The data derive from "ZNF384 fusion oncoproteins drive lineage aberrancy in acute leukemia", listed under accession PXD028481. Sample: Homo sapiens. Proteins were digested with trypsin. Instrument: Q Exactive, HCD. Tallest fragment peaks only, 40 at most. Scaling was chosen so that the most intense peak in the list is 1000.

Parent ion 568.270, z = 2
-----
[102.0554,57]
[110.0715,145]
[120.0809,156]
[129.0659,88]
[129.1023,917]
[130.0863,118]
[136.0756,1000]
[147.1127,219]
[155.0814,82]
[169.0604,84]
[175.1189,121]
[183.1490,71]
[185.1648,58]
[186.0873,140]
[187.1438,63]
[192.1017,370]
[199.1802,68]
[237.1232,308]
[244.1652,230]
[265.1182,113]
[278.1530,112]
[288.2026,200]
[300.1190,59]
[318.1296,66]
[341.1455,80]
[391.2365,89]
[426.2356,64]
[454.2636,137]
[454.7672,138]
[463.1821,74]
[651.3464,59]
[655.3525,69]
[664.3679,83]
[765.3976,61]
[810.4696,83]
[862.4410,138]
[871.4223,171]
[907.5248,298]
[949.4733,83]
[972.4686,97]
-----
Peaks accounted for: 102.0554 [imm. E]; 129.1023 [y1-H2O]; 130.0863 [y1-NH3]; 136.0756 [imm. Y]; 147.1127 [y1]; 237.1232 [a2]; 265.1182 [b2]; 278.1530 [y2]; 300.1190 [internal TSE-H2O]; 318.1296 [internal TSE]; 391.2365 [y3]; 463.1821 [b4-H2O]; 655.3525 [y5]; 871.4223 [y7]; 972.4686 [y8]
Matches:
- YTSETYLMK, 99%
Theoretical neutral mass: 1134.5267 Da
Intensity explained: 53%
Bonds covered: 6 of 8
Precursor neutral mass: 1134.525 Da
Order not shown by the fragments: S3-E4, T5-Y6